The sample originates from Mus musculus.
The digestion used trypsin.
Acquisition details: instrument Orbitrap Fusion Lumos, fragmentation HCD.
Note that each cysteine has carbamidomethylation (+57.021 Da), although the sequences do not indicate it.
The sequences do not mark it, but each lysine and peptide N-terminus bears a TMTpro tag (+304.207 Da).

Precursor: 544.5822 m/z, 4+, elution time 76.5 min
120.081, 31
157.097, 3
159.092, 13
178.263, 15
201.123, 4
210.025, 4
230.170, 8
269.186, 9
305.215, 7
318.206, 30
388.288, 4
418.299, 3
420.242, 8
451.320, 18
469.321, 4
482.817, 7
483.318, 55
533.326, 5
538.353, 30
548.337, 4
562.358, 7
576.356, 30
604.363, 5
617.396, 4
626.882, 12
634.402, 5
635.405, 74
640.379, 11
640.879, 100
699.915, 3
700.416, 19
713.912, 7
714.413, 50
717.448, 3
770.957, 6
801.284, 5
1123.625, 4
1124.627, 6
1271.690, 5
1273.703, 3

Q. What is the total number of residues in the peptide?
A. Residues: 10.

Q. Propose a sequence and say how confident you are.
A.
  DIKWEFIPSK, probability 99%

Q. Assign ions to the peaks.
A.
y1+	451.32
y2+	538.35
y3+	635.41
y3++	318.21
y8+++	548.34
b1+	420.24
b2+	533.33
b3++	483.32
b4++	576.36
b5++	640.88
b6++	714.41
b7++	770.96
y3-H2O+	617.40
imm. F	120.08
imm. W	159.09
tag ion	305.22

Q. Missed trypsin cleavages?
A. 1, after K3.

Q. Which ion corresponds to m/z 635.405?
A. Peak at m/z 635.405, assigned y3+: the last 3 residues (PSK), charge 1+.

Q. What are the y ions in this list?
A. y1, y2, y3 and y8.

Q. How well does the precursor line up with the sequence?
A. m/z (calc) = 544.5803; error = +3.5 ppm.